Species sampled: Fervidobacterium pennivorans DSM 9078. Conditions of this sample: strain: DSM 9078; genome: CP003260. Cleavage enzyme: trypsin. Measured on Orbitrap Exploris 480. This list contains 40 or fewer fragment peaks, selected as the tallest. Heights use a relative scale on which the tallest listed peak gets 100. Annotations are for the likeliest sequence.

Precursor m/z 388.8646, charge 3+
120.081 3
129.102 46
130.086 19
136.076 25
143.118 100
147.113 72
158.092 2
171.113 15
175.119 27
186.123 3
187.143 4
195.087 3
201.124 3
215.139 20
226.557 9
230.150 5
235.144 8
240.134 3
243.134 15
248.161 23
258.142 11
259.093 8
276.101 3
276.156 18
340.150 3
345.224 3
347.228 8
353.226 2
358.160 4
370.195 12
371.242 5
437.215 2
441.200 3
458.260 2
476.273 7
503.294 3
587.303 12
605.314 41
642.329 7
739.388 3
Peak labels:
136.08,immonium Y
158.09,y1-NH3
175.12,y1
235.14,a2
370.20,y7²⁺
642.33,y6
739.39,y7
Interpretation: YVYPGATHTR
Reliability: about even
Precursor neutral mass: 1163.572 Da